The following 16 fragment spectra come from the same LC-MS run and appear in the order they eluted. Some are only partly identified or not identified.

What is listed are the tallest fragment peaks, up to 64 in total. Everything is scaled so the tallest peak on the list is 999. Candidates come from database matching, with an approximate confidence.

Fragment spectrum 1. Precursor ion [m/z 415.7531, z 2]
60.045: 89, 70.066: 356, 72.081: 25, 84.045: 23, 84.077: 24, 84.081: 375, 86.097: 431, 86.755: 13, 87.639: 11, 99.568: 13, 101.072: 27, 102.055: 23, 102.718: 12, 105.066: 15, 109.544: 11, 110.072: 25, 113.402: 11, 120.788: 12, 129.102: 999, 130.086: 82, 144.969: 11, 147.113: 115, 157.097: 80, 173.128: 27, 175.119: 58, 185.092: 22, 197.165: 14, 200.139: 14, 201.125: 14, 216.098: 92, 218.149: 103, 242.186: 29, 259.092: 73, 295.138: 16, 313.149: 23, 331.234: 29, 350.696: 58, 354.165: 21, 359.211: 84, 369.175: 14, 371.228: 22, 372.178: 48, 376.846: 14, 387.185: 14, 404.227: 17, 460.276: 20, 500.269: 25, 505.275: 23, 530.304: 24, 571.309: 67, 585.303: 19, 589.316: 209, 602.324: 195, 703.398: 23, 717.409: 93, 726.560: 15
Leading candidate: LKEEIAK
Estimated confidence: strong
Monoisotopic mass: 829.4909 Da
Residues the ladder does not order: none
Peak identities:
60.045: 89 (?), 70.066: 356 (?), 72.081: 25 (?), 84.045: 23 (imm E-H2O), 84.077: 24 (?), 84.081: 375 (imm K-NH3), 86.097: 431 (imm L/I), 86.755: 13 (?), 87.639: 11 (?), 99.568: 13 (?), 101.072: 27 (?), 102.055: 23 (imm E), 102.718: 12 (?), 105.066: 15 (?), 109.544: 11 (?), 110.072: 25 (?), 113.402: 11 (?), 120.788: 12 (?), 129.102: 999 (y1-H2O), 130.086: 82 (y1-NH3), 144.969: 11 (?), 147.113: 115 (y1), 157.097: 80 (?), 173.128: 27 (?), 175.119: 58 (?), 185.092: 22 (?), 197.165: 14 (?), 200.139: 14 (y2-H2O), 201.125: 14 (y2-NH3), 216.098: 92 (?), 218.149: 103 (y2), 242.186: 29 (b2), 259.092: 73 (?), 295.138: 16 (?), 313.149: 23 (?), 331.234: 29 (y3), 350.696: 58 (y6-NH3++), 354.165: 21 (EEI-H2O internal), 359.211: 84 (y6++), 369.175: 14 (KEE-H2O internal), 371.228: 22 (b3), 372.178: 48 (EEI internal), 376.846: 14 (?), 387.185: 14 (KEE internal), 404.227: 17 (?), 460.276: 20 (y4), 500.269: 25 (b4), 505.275: 23 (?), 530.304: 24 (?), 571.309: 67 (y5-H2O), 585.303: 19 (?), 589.316: 209 (y5), 602.324: 195 (?), 703.398: 23 (?), 717.409: 93 (y6), 726.560: 15 (?)

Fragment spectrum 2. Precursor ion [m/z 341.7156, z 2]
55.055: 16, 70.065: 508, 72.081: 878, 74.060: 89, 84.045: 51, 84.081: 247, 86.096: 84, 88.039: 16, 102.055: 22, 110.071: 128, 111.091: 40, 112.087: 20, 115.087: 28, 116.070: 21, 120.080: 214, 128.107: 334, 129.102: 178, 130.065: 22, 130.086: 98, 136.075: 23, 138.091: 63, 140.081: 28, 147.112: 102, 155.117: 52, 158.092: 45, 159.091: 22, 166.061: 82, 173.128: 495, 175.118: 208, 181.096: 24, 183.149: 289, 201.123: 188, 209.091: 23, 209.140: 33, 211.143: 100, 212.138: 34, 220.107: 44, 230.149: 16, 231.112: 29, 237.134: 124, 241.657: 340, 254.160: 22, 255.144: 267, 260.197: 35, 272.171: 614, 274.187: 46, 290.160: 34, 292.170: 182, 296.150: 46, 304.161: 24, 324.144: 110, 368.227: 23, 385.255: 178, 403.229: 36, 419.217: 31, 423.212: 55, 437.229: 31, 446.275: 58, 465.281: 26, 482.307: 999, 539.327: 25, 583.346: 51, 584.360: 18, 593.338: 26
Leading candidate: no confident match

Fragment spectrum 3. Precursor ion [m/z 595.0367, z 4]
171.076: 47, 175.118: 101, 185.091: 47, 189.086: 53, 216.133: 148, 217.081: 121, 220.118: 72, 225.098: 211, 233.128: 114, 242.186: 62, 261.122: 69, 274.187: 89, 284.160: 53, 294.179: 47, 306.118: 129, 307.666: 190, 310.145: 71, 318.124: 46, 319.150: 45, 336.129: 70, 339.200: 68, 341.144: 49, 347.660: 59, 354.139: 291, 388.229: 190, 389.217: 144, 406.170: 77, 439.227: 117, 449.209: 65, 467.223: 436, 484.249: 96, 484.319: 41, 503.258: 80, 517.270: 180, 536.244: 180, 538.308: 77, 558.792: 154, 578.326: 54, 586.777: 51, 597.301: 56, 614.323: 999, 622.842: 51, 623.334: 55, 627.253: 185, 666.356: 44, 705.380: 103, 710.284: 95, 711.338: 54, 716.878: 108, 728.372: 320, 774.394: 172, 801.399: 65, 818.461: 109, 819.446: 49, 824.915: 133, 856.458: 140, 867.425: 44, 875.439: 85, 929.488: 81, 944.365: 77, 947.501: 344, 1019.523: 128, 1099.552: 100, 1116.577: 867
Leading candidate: unidentified

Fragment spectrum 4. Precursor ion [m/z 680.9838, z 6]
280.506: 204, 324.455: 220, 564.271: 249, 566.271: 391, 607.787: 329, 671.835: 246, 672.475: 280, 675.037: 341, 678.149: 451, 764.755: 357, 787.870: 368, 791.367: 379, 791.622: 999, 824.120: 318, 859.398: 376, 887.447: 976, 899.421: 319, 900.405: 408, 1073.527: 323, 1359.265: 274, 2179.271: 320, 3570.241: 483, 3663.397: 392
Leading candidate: not identified

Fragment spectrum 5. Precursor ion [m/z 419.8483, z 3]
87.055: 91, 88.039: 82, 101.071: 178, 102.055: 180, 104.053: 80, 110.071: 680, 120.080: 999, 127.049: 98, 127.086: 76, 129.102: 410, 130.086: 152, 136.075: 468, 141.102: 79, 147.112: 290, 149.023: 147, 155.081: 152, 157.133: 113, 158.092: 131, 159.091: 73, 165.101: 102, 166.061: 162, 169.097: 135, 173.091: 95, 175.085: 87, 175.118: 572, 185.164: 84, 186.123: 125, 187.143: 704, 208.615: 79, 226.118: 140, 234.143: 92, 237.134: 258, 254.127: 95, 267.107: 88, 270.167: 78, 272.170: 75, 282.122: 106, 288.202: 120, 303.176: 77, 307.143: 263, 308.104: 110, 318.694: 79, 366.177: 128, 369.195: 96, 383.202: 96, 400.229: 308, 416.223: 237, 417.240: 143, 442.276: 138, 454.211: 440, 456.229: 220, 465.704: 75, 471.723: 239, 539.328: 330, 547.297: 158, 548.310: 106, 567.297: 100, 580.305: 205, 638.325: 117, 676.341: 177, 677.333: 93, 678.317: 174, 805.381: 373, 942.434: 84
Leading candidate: unassigned

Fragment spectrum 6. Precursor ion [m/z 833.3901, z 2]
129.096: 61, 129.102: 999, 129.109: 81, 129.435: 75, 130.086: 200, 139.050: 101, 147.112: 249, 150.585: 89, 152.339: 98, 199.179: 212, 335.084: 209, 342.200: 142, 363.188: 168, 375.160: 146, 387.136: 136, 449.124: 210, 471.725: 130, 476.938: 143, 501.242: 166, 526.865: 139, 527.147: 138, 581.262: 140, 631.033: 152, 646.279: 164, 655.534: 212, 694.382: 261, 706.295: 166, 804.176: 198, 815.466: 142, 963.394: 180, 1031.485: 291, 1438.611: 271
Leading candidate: none found

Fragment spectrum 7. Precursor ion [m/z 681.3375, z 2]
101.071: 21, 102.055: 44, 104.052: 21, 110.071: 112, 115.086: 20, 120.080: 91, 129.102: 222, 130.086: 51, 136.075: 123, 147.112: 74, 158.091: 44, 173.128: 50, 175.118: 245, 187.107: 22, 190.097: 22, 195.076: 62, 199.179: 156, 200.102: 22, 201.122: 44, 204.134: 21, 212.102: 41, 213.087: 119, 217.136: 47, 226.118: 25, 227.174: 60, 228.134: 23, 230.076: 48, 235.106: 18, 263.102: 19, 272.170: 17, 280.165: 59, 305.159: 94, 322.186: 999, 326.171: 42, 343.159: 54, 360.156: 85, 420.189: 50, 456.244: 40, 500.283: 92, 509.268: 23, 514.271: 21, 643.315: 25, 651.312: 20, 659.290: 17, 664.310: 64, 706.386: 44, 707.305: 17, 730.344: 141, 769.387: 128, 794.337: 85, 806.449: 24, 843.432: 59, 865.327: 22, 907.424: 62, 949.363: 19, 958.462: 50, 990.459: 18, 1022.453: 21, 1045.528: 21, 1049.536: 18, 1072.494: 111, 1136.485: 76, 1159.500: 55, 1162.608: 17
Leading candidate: no reliable match

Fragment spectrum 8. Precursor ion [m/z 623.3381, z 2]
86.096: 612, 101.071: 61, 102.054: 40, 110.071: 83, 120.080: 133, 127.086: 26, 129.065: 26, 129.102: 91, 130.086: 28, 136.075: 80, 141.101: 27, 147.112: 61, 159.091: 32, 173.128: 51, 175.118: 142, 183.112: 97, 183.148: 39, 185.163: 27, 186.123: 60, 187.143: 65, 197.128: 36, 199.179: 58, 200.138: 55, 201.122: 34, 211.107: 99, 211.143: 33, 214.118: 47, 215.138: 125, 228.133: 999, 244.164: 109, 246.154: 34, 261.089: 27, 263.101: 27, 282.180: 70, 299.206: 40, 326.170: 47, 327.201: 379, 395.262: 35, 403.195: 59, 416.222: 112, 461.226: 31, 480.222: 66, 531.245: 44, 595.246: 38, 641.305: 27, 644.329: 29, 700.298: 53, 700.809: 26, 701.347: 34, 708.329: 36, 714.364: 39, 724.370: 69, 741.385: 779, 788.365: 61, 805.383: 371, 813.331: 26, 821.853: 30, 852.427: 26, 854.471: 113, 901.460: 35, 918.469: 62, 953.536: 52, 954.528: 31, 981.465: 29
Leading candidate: no reliable match

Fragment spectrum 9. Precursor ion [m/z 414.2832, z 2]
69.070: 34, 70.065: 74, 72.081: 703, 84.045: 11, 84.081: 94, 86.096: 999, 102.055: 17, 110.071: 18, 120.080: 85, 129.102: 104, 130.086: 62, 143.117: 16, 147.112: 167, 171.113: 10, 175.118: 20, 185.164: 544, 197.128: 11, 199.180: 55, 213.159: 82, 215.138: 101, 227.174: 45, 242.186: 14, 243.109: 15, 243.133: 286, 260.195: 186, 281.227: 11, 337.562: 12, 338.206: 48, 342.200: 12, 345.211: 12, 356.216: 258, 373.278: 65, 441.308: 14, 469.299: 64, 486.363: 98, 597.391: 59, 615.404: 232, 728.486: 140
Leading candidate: VIELLLK
Estimated confidence: strong
Monoisotopic mass: 826.5528 Da
Residues the ladder does not order: none
Peak identities:
69.070: 34 (?), 70.065: 74 (?), 72.081: 703 (imm V), 84.045: 11 (imm E-H2O), 84.081: 94 (imm K-NH3), 86.096: 999 (imm L/I), 102.055: 17 (imm E), 110.071: 18 (?), 120.080: 85 (?), 129.102: 104 (y1-H2O), 130.086: 62 (y1-NH3), 143.117: 16 (?), 147.112: 167 (y1), 171.113: 10 (?), 175.118: 20 (?), 185.164: 544 (a2), 197.128: 11 (?), 199.180: 55 (LL-CO internal), 213.159: 82 (b2), 215.138: 101 (IE-CO internal), 227.174: 45 (LL internal), 242.186: 14 (y2-H2O), 243.109: 15 (?), 243.133: 286 (IE internal), 260.195: 186 (y2), 281.227: 11 (?), 337.562: 12 (?), 338.206: 48 (IEL-H2O internal), 342.200: 12 (b3), 345.211: 12 (?), 356.216: 258 (IEL internal), 373.278: 65 (y3), 441.308: 14 (?), 469.299: 64 (IELL internal), 486.363: 98 (y4), 597.391: 59 (y5-H2O), 615.404: 232 (y5), 728.486: 140 (y6)

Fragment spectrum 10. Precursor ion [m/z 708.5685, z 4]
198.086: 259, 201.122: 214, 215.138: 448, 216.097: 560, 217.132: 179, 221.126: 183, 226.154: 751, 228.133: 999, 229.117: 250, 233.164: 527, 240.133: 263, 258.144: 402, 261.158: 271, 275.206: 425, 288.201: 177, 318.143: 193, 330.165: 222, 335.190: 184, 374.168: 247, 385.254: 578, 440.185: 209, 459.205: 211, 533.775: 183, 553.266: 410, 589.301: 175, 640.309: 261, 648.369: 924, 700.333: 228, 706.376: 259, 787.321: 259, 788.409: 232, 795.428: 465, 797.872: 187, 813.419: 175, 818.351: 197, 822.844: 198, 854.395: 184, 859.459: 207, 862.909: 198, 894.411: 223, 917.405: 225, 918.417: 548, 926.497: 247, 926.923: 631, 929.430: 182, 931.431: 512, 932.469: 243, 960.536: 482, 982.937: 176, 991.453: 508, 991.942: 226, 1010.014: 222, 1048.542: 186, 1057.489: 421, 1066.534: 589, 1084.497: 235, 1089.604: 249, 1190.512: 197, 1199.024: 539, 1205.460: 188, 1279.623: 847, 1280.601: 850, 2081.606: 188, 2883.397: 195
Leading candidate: unknown

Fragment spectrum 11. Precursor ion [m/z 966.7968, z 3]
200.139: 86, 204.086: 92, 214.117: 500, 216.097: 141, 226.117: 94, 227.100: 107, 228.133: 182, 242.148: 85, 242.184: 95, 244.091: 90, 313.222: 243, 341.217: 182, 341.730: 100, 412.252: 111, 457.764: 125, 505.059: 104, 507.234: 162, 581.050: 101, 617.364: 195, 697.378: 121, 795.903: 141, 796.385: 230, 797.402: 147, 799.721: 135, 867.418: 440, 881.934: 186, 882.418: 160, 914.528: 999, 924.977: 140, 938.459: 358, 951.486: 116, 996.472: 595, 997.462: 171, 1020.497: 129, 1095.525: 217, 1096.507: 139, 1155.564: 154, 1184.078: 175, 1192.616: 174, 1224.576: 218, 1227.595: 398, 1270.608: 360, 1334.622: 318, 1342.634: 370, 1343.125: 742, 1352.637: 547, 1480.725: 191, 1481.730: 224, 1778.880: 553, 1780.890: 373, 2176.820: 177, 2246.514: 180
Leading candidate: not identified

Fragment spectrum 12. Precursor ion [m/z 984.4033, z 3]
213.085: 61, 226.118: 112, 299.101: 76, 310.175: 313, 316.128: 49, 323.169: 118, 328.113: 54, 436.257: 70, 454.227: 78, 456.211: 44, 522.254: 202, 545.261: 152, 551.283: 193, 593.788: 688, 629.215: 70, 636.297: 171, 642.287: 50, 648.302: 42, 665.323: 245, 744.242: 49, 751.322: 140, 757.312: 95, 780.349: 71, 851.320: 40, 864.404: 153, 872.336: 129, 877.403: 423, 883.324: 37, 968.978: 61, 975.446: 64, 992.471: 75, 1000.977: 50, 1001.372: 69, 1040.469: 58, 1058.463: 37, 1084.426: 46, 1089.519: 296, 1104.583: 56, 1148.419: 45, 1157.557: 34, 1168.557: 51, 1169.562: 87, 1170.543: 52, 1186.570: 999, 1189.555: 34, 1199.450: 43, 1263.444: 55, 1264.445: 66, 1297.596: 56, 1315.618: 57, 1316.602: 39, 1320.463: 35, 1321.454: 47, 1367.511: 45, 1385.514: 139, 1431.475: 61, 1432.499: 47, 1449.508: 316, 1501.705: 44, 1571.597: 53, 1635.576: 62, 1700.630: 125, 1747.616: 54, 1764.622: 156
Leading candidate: no reliable match
Part of the spectrum fits: KPDDWDDEM[Oxidation]DGEWEPPQIDNPDYK, charge 3, m/z 984.07; its peaks: y2 310.175, b4 456.211, y4 522.254, y5 636.297, b5 642.287, y6 751.322, b6 757.312, y7 864.404, b7 872.336, y8 992.471, y9 1089.519, b9 1148.419, y10 1186.570, b10 1263.444, y11 1315.618, b11 1320.463, b12 1449.508, y12 1501.705, b14 1764.622

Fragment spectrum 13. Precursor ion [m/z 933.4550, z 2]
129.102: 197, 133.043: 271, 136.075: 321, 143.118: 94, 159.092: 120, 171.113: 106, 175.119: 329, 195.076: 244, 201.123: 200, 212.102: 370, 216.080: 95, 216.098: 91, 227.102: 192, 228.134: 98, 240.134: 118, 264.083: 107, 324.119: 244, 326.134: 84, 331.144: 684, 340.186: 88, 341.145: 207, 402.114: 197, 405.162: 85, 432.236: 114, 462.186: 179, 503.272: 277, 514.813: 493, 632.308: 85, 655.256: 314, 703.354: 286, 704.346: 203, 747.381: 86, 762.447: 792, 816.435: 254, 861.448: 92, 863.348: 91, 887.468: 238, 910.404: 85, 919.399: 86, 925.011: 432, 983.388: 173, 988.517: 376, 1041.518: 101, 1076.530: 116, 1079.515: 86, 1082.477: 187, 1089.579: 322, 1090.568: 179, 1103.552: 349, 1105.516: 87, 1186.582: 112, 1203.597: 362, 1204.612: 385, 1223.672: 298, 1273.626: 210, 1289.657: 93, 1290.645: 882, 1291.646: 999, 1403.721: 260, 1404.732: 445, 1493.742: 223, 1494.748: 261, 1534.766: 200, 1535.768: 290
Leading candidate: unassigned

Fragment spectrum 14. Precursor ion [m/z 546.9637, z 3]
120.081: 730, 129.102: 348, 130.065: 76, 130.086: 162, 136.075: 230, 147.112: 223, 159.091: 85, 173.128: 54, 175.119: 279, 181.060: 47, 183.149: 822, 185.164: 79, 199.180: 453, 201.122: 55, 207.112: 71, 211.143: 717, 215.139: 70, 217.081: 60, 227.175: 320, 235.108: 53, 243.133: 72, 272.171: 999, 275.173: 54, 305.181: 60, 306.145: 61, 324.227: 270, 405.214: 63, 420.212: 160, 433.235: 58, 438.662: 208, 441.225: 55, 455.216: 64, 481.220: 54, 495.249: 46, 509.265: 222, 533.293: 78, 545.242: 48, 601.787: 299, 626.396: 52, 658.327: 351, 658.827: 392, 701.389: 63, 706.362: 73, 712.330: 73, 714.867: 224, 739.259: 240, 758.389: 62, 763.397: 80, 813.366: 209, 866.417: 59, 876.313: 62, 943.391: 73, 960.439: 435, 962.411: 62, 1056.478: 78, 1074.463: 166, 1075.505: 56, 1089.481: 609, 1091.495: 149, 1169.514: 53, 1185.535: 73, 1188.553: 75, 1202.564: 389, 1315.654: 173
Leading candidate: no peptide assigned

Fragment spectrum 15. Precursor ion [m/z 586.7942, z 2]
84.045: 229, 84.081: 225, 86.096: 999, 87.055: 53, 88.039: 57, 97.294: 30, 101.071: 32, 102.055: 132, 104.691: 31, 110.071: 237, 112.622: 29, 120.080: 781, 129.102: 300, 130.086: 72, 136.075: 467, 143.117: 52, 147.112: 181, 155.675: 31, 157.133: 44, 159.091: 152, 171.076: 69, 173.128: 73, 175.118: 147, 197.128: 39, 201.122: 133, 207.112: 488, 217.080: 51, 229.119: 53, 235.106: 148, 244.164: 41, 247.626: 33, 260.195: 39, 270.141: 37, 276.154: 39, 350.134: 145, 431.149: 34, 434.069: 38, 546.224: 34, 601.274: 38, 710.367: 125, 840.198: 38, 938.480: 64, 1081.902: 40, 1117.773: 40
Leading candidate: SFDLFSSIEK
Estimated confidence: moderate
Peak identities:
84.045: 229 (imm E-H2O), 84.081: 225 (imm K-NH3), 86.096: 999 (imm L/I), 87.055: 53 (?), 88.039: 57 (imm D), 97.294: 30 (?), 101.071: 32 (?), 102.055: 132 (imm E), 104.691: 31 (?), 110.071: 237 (?), 112.622: 29 (?), 120.080: 781 (imm F), 129.102: 300 (y1-H2O), 130.086: 72 (y1-NH3), 136.075: 467 (?), 143.117: 52 (?), 147.112: 181 (y1), 155.675: 31 (?), 157.133: 44 (?), 159.091: 152 (?), 171.076: 69 (?), 173.128: 73 (SI-CO internal), 175.118: 147 (?), 197.128: 39 (?), 201.122: 133 (SI internal), 207.112: 488 (a2), 217.080: 51 (?), 229.119: 53 (DL internal), 235.106: 148 (b2), 244.164: 41 (?), 247.626: 33 (?), 260.195: 39 (?), 270.141: 37 (?), 276.154: 39 (y2), 350.134: 145 (b3), 431.149: 34 (?), 434.069: 38 (?), 546.224: 34 (?), 601.274: 38 (?), 710.367: 125 (y6), 840.198: 38 (?), 938.480: 64 (y8), 1081.902: 40 (?), 1117.773: 40 (?)

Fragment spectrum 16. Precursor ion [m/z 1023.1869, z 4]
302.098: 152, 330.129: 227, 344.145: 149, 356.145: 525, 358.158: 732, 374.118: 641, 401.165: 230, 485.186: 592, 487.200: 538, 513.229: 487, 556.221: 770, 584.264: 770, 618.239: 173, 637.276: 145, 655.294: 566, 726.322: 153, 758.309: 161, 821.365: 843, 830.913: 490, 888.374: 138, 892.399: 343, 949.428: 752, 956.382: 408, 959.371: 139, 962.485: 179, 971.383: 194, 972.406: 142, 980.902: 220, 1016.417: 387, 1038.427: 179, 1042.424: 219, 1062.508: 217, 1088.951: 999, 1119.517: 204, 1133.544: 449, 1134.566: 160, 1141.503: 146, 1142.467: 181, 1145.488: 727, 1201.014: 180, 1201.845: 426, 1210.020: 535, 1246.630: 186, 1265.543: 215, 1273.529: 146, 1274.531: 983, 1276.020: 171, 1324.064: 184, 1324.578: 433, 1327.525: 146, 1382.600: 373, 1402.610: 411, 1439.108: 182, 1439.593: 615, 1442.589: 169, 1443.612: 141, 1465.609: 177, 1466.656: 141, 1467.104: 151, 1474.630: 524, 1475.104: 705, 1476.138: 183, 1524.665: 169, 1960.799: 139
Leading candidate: unassigned

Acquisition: Organism: Mytilus edulis. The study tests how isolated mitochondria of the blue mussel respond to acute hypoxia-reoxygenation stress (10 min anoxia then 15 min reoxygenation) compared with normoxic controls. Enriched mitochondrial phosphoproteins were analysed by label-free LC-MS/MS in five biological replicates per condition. The sample: material: digestive gland mitochondria; extract: phosphoprotein enrichment; treatment: hypoxia-reoxygenation (10 min anoxia, 15 min reoxygenation). Peptides were produced with trypsin as the protease. Note that the instrument was Q Exactive.